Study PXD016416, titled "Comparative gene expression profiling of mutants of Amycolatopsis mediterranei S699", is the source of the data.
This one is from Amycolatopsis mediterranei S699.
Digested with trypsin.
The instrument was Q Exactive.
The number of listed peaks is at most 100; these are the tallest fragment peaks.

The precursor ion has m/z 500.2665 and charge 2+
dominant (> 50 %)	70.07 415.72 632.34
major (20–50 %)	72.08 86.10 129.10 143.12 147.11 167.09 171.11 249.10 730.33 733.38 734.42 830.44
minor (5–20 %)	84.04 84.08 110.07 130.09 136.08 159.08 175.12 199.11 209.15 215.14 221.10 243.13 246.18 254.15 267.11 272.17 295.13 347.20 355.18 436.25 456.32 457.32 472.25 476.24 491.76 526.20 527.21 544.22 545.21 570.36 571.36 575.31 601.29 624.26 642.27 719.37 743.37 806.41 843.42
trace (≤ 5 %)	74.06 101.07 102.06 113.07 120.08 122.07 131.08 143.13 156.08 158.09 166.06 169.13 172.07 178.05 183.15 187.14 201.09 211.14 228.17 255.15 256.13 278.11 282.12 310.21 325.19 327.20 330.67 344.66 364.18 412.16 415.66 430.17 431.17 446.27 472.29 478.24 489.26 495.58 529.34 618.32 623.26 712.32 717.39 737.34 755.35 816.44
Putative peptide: EHYNPIVK (prob. 0.95)
Modified residues: none | Monoisotopic mass: 998.5185 Da | Explained intensity: 36% | Cleavages seen: 5 of 7 | Source protein: Enoyl-CoA hydratase (RAM_05390, A0A9R0U6J1) | Order taken from the database: E1-H2, P5-I6
Annotated peaks:
147.11: y1+
246.18: y2+
456.32: y4+
570.36: y5+
267.11: b2+
430.17: b3+
544.22: b4+
129.10: y1-H2O+
130.09: y1-NH3+
228.17: y2-H2O+
249.10: b2-H2O+
412.16: b3-H2O+
526.20: b4-H2O+
623.26: b5-H2O+
102.06: a1+
310.21: internal PIV
325.19: internal NPI
70.07: P immonium
72.08: V immonium
84.04: E-H2O immonium
84.08: K-NH3 immonium
86.10: L/I immonium
110.07: H immonium
136.08: Y immonium
Looks chimeric with: AVPTGVEATR [z=2] - b2+ 171.11, y1+ 175.12, y3+ 347.20, y4+ 476.24, y5+ 575.31, y6+ 632.34, y7+ 733.38, y8+ 830.44